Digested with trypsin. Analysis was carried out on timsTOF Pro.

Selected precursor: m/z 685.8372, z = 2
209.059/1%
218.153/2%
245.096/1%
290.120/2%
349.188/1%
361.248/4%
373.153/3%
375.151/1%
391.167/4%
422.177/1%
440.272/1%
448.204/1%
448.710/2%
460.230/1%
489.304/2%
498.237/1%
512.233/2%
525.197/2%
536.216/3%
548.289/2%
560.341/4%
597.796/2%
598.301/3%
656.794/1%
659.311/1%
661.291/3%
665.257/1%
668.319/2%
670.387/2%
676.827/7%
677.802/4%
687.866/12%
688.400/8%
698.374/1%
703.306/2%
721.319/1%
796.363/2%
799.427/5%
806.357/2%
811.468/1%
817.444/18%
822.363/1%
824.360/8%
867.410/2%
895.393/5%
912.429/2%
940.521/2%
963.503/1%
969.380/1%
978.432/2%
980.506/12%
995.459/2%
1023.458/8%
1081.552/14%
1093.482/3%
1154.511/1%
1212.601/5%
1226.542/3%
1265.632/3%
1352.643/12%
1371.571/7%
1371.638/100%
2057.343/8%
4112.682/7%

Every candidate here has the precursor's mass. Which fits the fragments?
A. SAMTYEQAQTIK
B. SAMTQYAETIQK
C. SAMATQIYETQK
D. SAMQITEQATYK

A = SAMTYEQAQTIK.

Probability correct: 99%
Identified fragments:
290.120 → b3
361.248 → y3
373.153 → b4-H2O
391.167 → b4
489.304 → y4
536.216 → b5-H2O
560.341 → y5
597.796 → y10-H2O^2+
598.301 → y10-H2O^2+ isotope
665.257 → b6-H2O
670.387 → y6-H2O
676.827 → precursor-H2O^2+
688.400 → y6
799.427 → y7-H2O
817.444 → y7
980.506 → y8
1081.552 → y9
1212.601 → y10
1265.632 → y11-H2O
Likely also present: RPEDYYAQMAK (2+), giving y3 349.188, y5 548.289, b5 661.291, b6 824.360, b7 895.393, b8 1023.458